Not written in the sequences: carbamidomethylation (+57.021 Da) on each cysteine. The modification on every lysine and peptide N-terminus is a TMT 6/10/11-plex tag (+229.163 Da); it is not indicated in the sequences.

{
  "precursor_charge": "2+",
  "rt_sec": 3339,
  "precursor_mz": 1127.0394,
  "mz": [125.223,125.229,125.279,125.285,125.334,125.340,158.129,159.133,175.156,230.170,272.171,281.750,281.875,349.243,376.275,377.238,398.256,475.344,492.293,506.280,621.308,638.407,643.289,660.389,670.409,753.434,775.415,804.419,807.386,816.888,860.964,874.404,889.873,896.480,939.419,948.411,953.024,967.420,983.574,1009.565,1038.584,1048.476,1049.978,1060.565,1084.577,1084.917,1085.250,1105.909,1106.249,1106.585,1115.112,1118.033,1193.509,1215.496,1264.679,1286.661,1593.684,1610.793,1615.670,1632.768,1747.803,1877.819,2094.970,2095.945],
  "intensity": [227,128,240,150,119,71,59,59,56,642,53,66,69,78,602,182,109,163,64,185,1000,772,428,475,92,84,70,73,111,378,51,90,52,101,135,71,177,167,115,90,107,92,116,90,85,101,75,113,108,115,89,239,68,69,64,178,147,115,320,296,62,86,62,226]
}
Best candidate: FEDWCPEWVDYVK and a sodium ion in place of a proton (+21.982 Da), position not fixed by the fragments (confidence 90%)
Protein's organism: Oceanidesulfovibrio marinus | Neutral mass: 2252.064 Da
Peak assignments:
230.17	tag ion
349.24	a(1)
376.28	y(1)
377.24	b(1)
475.34	y(2)
506.28	b(2)
621.31	b(3)
638.41	y(3)
775.42	y(4)
807.39	b(4)
816.89	y(10)^2
874.40	y(11)^2
939.42	a(5)
967.42	b(5)
1060.57	y(6)
1118.03	parent-H2O^2
1193.51	b(7)
1286.66	y(8)
1615.67	b(10)
1632.77	y(10)
1747.80	y(11)

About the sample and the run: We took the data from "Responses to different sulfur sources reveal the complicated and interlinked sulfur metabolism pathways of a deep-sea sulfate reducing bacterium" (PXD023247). Source organism: Oceanidesulfovibrio marinus. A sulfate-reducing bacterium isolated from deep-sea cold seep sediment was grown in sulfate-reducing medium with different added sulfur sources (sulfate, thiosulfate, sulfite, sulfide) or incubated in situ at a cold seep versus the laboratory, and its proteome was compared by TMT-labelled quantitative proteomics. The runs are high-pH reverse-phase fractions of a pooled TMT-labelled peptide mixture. Sample conditions: run type: fraction series; strain: CS1; material: cells. Proteolysis was carried out with trypsin. Note that the data were acquired on Q Exactive Plus with HCD fragmentation.